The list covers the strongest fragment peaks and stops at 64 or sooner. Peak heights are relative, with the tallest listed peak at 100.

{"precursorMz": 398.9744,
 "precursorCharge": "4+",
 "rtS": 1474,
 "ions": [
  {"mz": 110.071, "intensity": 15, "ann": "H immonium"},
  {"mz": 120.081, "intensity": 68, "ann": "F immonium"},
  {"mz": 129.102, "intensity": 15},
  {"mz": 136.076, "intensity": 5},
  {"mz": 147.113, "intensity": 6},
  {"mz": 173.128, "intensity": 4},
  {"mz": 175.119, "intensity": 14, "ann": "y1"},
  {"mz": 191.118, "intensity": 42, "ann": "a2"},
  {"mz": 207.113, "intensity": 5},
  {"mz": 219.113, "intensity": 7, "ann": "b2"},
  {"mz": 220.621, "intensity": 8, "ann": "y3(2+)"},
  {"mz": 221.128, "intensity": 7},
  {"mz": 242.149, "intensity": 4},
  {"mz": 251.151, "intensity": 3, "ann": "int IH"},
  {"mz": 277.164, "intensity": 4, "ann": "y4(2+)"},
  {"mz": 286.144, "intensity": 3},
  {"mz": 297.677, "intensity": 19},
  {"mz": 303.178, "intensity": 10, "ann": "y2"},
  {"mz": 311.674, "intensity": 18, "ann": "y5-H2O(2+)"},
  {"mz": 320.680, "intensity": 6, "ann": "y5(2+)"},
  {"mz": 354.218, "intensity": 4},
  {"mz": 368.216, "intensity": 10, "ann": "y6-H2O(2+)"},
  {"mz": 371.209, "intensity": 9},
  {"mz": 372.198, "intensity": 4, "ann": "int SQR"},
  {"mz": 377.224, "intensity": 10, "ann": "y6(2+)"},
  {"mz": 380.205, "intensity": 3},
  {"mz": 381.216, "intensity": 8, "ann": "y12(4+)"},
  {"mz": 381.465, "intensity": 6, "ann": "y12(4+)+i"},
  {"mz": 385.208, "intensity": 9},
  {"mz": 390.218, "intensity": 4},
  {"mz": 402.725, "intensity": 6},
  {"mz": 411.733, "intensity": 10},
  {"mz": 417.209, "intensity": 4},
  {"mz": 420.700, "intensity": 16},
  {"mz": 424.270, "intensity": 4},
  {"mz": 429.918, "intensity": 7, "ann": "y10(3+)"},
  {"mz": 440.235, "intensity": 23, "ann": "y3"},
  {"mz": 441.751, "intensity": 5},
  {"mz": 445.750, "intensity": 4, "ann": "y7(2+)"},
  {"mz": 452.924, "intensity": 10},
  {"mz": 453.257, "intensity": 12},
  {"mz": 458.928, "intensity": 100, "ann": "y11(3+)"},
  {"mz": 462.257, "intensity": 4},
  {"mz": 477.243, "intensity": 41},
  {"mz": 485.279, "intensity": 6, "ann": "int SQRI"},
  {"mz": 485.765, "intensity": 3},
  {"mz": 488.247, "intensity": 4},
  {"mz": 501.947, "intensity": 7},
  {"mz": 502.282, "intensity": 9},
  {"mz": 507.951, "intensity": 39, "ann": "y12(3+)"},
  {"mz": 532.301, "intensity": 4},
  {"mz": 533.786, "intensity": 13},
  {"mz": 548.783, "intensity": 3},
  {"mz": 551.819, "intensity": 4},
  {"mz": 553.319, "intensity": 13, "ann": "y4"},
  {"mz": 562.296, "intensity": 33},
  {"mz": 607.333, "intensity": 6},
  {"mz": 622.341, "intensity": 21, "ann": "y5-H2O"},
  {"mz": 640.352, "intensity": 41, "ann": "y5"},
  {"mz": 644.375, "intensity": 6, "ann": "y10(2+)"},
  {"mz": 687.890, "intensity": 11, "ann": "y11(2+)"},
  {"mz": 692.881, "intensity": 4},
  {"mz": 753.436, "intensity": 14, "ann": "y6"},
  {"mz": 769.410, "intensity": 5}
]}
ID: AFSQRIHLSIHQR 99%
Elemental formula: C70H113N25O18 | Bonds covered: 10 of 12 | Observed mass: 1591.868 Da

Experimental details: Conditions of this sample: run type: standard. Fragmentation was done with HCD. The peptides are synthetic standards.